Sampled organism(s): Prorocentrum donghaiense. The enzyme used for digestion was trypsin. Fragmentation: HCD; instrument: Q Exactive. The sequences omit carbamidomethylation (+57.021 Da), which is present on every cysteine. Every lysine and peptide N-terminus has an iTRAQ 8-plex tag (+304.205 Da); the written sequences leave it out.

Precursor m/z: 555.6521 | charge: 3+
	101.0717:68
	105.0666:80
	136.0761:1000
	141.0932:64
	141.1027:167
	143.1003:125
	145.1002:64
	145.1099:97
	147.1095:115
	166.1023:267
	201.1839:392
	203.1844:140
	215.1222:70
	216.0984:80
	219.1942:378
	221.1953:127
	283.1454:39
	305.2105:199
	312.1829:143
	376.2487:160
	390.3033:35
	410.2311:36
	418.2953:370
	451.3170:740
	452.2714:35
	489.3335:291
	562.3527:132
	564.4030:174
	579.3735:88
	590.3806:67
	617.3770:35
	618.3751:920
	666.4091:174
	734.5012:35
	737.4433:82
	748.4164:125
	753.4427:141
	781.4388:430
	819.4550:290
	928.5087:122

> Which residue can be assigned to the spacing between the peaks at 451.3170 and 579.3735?
Spacing 128.0565 -> glutamine (Q), residue mass 128.0586.

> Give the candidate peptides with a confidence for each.
LAEYFASQK - 0.99

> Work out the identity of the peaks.
Imm-Q (101.0717), Imm-Y (136.0761), int SQ (216.0984), whole tag (305.2105), a1 (390.3033), b1 (418.2953), y1 (451.3170), b2 (489.3335), y2-NH3 (562.3527), y2 (579.3735), a3 (590.3806), b3 (618.3751), y3 (666.4091), y4 (737.4433), a4 (753.4427), b4 (781.4388), b5 (928.5087)

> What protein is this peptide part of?
Phosphofructokinase domain-containing protein (PCOR1329_LOCUS67973, A0ABN9WJI2, Prorocentrum cordatum), residues 67 to 75.

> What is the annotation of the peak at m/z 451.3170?
Ion: y1. m/z: 451.3170. Corresponds to the last residue (K), charge 1+.

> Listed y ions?
y1, y2, y3 and y4.

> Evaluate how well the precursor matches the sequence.
The error is -3.0 ppm, given a calculated m/z of 555.6538.